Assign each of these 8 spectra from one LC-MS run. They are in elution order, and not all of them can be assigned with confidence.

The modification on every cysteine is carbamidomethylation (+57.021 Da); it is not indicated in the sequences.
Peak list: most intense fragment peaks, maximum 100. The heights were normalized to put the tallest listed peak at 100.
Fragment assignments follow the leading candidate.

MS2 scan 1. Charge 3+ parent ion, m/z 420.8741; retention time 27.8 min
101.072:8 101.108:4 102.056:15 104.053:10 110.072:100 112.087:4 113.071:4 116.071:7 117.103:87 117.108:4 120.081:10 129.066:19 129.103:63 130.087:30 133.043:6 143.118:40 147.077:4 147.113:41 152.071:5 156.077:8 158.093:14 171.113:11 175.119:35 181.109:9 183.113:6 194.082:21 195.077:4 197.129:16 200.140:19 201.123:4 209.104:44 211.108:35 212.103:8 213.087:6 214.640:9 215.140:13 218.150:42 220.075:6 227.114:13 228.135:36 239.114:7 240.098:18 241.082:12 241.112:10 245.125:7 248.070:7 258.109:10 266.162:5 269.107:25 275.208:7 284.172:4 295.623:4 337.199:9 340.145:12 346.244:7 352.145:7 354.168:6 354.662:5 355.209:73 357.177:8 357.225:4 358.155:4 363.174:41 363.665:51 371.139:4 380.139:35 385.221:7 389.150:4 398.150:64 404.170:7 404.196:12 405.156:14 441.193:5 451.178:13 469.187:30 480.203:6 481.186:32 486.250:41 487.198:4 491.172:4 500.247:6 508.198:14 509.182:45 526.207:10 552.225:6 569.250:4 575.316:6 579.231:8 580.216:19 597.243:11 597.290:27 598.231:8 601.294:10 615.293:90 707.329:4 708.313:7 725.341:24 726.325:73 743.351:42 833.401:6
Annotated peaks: 147.11 y1; 275.21 y2; 346.24 y3; 575.32 y5; 833.40 y7; 171.11 b2; 129.10 y1-H2O; 130.09 y1-NH3; 143.12 a2; 101.07 Imm-Q; 101.11 Imm-K; 102.06 Imm-E
Best match: AVEQEENDAKK
Estimated confidence: 90%
Next best: none

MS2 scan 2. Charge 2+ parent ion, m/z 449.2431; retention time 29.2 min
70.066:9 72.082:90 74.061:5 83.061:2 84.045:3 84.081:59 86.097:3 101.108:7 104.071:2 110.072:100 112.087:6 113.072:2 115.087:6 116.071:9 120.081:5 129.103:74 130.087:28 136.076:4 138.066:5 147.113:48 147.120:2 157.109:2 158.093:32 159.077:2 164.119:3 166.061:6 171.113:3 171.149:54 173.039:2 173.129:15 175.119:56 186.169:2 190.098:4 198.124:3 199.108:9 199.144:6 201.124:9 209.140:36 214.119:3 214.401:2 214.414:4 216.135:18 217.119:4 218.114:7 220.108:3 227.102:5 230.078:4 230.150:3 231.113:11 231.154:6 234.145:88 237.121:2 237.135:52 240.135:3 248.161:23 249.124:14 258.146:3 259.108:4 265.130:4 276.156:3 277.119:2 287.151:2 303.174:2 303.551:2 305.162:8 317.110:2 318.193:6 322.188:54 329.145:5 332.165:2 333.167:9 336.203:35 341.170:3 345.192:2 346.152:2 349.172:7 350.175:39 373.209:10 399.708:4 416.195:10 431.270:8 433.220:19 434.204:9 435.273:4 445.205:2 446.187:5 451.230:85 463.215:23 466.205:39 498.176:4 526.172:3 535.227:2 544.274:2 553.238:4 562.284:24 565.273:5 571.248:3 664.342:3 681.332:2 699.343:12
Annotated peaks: 147.11 y1; 234.15 y2; 349.17 y3; 463.22 y4; 562.28 y5; 699.34 y6; 350.18 y6 2+; 399.71 y7 2+; 199.14 b2; 336.20 b3; 435.27 b4; 664.34 b6; 129.10 y1-H2O; 130.09 y1-NH3; 216.14 y2-H2O; 217.12 y2-NH3; 445.21 y4-H2O; 446.19 y4-NH3; 544.27 y5-H2O; 681.33 y6-H2O; 341.17 y6-H2O 2+; 318.19 b3-H2O; 171.15 a2; 209.14 int(VH-CO); 214.12 int(VN); 230.08 int(ND); 237.14 int(VH); 317.11 int(NDS); 329.15 int(VND); 466.21 int(HVND); 72.08 Imm-V; 84.08 Imm-K-NH3; 101.11 Imm-K; 110.07 Imm-H
Best match: VVHVNDSK
Estimated confidence: 99%
Next best: none

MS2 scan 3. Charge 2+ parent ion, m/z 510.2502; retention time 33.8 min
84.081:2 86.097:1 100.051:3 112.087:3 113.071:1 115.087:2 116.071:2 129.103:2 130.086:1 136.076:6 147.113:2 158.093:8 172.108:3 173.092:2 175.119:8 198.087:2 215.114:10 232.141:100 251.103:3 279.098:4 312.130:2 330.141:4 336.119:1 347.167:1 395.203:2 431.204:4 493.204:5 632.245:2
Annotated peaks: -
Best match: not identified

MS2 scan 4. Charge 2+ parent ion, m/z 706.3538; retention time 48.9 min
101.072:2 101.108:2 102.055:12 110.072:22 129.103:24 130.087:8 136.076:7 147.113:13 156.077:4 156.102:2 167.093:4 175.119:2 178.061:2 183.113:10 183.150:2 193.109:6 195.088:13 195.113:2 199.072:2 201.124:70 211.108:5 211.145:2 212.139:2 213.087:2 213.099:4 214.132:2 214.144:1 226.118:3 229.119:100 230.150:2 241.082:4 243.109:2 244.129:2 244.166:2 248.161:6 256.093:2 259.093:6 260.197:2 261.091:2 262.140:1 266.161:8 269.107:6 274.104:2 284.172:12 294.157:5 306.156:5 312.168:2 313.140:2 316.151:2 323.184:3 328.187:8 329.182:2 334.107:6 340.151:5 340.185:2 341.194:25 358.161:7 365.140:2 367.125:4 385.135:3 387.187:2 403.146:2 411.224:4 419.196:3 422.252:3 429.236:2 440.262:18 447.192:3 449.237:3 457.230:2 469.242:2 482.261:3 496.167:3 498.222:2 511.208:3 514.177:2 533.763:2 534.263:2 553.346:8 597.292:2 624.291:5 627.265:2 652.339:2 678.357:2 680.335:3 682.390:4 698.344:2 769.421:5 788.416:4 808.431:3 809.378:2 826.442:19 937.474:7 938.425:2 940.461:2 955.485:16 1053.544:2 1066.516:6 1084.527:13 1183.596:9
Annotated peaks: 147.11 y1; 284.17 y2; 341.19 y3; 440.26 y4; 553.35 y5; 682.39 y6; 769.42 y7; 826.44 y8; 955.49 y9; 1084.53 y10; 1183.60 y11; 229.12 b2; 328.19 b3; 457.23 b4; 129.10 y1-H2O; 130.09 y1-NH3; 266.16 y2-H2O; 323.18 y3-H2O; 422.25 y4-H2O; 808.43 y8-H2O; 937.47 y9-H2O; 469.24 y9-H2O 2+; 1066.52 y10-H2O; 533.76 y10-H2O 2+; 211.11 b2-H2O; 201.12 a2; 429.24 a4; 167.09 int(GH-CO); 195.09 int(GH); 241.08 int(EE-H2O); 256.09 int(EGS-H2O); 259.09 int(EE); 274.10 int(EGS); 294.16 int(VGH); 340.15 int(EVE-H2O); 358.16 int(EVE); 387.19 int(GSEI); 403.15 int(EEGS); 101.11 Imm-K; 102.06 Imm-E; 110.07 Imm-H; 534.26 y10-H2O 2+ isotope
Best match: VEVEEGSEIVGHK
Estimated confidence: 99%
Next best: none

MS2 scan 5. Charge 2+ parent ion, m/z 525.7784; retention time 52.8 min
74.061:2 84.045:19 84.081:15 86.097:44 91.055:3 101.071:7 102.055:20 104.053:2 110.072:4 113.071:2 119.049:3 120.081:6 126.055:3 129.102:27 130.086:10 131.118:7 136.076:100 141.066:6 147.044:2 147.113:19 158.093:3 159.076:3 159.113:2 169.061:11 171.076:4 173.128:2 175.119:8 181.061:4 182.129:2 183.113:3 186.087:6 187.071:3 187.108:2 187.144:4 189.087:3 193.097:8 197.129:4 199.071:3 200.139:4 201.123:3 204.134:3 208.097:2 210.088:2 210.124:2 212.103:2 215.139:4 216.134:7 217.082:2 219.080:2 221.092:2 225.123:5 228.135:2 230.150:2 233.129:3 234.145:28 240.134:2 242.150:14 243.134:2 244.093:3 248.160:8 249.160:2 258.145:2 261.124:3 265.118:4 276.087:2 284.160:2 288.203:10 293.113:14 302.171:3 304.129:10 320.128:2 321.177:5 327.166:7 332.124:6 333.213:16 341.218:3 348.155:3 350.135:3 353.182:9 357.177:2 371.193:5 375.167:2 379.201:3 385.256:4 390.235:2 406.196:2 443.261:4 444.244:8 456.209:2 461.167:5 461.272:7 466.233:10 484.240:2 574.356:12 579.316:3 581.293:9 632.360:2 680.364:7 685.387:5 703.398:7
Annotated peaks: 147.11 y1; 234.15 y2; 321.18 y3; 484.24 y4; 581.29 y5; 242.15 b2; 357.18 b3; 129.10 y1-H2O; 130.09 y1-NH3; 216.13 y2-H2O; 466.23 y4-H2O; 225.12 b2-NH3; 348.16 int(PYS); 84.05 Imm-Q-NH3; 84.08 Imm-K-NH3; 86.10 Imm-L/I; 101.07 Imm-Q; 136.08 Imm-Y
Best match: IQDLPYSSK
Estimated confidence: 99%
Next best: none

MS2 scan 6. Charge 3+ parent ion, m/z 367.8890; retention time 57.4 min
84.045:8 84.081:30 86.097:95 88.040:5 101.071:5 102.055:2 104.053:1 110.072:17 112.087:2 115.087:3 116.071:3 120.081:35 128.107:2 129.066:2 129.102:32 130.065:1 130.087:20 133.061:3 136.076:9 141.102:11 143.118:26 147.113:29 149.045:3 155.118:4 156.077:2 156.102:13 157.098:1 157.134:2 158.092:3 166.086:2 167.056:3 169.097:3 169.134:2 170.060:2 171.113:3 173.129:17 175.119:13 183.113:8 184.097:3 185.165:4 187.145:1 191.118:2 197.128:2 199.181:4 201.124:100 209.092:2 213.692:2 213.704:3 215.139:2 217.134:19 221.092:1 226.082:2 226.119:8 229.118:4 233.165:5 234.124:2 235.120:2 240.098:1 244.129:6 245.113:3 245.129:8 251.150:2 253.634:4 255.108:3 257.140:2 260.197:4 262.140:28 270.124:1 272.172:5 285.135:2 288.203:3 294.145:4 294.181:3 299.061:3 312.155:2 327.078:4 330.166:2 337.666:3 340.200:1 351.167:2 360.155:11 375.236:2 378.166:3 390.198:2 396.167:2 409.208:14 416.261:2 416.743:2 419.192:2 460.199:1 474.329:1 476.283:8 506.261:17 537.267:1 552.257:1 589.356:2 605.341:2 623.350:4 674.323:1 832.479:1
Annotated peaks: 147.11 y1; 260.20 y2; 187.15 y3 2+; 474.33 y4; 589.36 y5; 832.48 y7; 416.74 y7 2+; 171.11 b2; 129.10 y1-H2O; 130.09 y1-NH3; 143.12 a2; 312.16 int(DTL-H2O); 330.17 int(DTL); 84.08 Imm-K-NH3; 86.10 Imm-L/I; 88.04 Imm-D
Best match: GLVDKDTLIK
Estimated confidence: 99%
Next best: none

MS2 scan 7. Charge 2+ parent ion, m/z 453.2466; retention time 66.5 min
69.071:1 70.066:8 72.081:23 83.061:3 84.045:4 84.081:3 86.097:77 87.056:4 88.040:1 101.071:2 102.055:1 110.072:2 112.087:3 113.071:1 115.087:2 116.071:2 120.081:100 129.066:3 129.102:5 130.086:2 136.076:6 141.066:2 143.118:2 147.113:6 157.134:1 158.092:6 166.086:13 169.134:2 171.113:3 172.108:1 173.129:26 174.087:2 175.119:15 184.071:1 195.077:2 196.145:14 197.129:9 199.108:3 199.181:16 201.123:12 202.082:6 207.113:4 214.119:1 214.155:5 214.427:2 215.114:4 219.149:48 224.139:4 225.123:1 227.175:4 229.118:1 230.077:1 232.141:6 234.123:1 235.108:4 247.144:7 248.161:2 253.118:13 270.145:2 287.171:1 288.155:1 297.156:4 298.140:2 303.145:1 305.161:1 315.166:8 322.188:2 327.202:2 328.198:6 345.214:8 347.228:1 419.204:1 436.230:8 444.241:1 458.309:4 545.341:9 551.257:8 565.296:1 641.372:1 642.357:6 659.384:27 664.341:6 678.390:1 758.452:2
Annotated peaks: 175.12 y1; 322.19 y2; 436.23 y3; 551.26 y4; 664.34 y5; 158.09 y1-NH3; 305.16 y2-NH3; 419.20 y3-NH3; 224.14 b2-H2O; 225.12 b2-NH3; 101.07 a1; 214.16 a2; 444.24 parent-H2O 2+; 84.05 Imm-Q-NH3; 86.10 Imm-L/I; 87.06 Imm-N; 88.04 Imm-D; 112.09 Imm-R-NH3; 120.08 Imm-F
Best match: QLLDNFR
Estimated confidence: 99%
Next best: none

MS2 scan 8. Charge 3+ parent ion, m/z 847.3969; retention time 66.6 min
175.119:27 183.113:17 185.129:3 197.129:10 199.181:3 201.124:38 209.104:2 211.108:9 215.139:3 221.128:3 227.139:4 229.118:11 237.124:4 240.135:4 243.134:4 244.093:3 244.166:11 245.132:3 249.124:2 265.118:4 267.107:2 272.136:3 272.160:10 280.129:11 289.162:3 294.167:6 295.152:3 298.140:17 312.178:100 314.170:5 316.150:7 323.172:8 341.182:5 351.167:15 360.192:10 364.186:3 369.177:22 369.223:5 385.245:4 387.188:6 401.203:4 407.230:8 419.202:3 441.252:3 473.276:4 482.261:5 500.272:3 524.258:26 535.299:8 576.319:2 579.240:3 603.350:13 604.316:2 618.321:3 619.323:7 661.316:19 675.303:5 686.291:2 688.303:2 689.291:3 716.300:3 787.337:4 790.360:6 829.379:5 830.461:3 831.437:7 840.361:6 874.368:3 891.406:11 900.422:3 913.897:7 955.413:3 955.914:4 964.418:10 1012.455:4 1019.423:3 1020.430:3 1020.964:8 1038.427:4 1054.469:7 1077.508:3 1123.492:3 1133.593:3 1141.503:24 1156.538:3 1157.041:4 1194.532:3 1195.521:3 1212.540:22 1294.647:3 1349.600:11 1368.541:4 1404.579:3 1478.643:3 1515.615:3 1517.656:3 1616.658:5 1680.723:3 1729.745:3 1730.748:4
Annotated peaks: 175.12 y1; 312.18 y2; 524.26 y4; 661.32 y5; 790.36 y6; 891.41 y7; 1054.47 y8; 1141.50 y9; 1212.54 y10; 1349.60 y11; 675.30 y11 2+; 1478.64 y12; 840.36 y14 2+; 913.90 y15 2+; 964.42 y16 2+; 1020.96 y17 2+; 1077.51 y18 2+; 1156.54 y20 2+; 229.12 b2; 316.15 b3; 387.19 b4; 500.27 b5; 294.17 y2-H2O; 295.15 y2-NH3; 1123.49 y9-H2O; 1194.53 y10-H2O; 1195.52 y10-NH3; 955.41 y16-H2O 2+; 955.91 y16-NH3 2+; 1012.46 y17-NH3 2+; 211.11 b2-H2O; 298.14 b3-H2O; 369.18 b4-H2O; 482.26 b5-H2O; 201.12 a2; 185.13 int(AL); 197.13 int(LT-H2O); 209.10 int(HA); 215.14 int(LT); 221.13 int(TF-CO); 237.12 int(YT-CO); 244.09 int(NE); 249.12 int(TF); 265.12 int(YT); 267.11 int(EH); 272.16 int(SAL); 385.25 int(SALL); 1157.04 y20 2+ isotope
Best match: EVSALLTFSNEHASYTEHPDHR
Estimated confidence: 99%
Next best: none

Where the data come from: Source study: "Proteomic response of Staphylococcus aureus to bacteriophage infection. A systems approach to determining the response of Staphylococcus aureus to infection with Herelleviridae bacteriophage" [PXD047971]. In terms of species, the sample is from Staphylococcus aureus. The study asks how a phage-resistant clinical Staphylococcus aureus strain of sequence type 239 responds to infection with a Herelleviridae phage. Exponential cultures were either infected with phage vB_SauM-515A1 at MOI 10 or left uninfected for 30 min, in three biological replicates, and analysed by proteomics alongside transcriptomics. Sample details: strain: SA191REV (sequence type 239); material: cells; medium: LB. Protein digestion was performed with trypsin. MS instrument: Q Exactive HF.